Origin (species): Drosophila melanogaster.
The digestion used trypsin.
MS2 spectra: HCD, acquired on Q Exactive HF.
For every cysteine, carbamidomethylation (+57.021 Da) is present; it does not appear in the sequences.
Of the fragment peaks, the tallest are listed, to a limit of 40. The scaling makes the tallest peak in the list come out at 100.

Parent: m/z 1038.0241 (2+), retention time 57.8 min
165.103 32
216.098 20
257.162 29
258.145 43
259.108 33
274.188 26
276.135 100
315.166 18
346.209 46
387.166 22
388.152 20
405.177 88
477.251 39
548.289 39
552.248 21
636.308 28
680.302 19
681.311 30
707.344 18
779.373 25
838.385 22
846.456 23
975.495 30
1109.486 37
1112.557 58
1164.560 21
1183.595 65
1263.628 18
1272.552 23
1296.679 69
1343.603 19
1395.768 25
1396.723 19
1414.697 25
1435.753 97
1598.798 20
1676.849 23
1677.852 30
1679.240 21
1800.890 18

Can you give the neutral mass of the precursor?
2074.034 Da, which is the difference m/z − 1.00728 multiplied by 2.

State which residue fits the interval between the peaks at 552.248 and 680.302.
A residue mass of 128.059, that of glutamine (Q), matches the observed gap of 128.054.

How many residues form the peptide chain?
Residue count: 18.

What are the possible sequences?
FQEFQVIAHENALAMAQK (99%)

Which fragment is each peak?
y2-H2O at 257.162, y2-NH3 at 258.145, b2-NH3 at 259.108, b2 at 276.135, y3 at 346.209, b3-H2O at 387.166, b3-NH3 at 388.152, b3 at 405.177, y4 at 477.251, y5 at 548.289, b4 at 552.248, b5 at 680.302, b6 at 779.373, y8 at 846.456, y9 at 975.495, y10 at 1112.557, y11 at 1183.595, y12 at 1296.679, y13 at 1395.768, b12 at 1414.697, b14 at 1598.798, b16 at 1800.890